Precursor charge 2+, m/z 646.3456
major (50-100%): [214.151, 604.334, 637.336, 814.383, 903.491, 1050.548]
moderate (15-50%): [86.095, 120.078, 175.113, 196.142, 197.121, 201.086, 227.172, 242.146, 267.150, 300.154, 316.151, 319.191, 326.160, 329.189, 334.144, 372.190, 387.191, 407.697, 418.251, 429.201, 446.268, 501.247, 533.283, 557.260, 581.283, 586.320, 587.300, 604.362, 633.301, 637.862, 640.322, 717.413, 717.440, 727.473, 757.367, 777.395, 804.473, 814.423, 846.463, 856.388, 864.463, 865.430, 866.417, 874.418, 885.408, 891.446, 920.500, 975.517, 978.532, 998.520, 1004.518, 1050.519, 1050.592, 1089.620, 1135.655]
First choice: QIFGELADVTAK (0.99)
Modifications: none
Formula: C58H94N14O19
Intensity explained: 41%
Bond coverage: 8 of 11
Protein match: Nuclear receptor subfamily 6 group A member 1 (NR6A1, Q15406)
Species: Homo sapiens
Neutral mass: 1290.677 Da
Residues the ladder does not order: Q1-I2, T10-K12
Assignments: 637.336 -> precursor-H2O²⁺, 604.334 -> y6, 214.151 -> a2, 1050.548 -> y10, 903.491 -> y9, 86.095 -> L/I immonium, 120.078 -> F immonium, 300.154 -> int. GEL, 533.283 -> y5, 846.463 -> y8, 717.413 -> y7, 319.191 -> y3, 372.190 -> b3-NH3, 874.418 -> b8, 316.151 -> int. DVT, 242.146 -> b2, 586.320 -> y6-H2O, 429.201 -> int. ELAD, 587.300 -> y6-NH3

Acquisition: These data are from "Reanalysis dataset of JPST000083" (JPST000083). The sample material stems from Homo sapiens. Conditions of this sample: strain: 414C2 induced pluripotent stem cell line; material: cells. Cleavage enzyme: trypsin. What were the spectra measured on? TripleTOF 5600.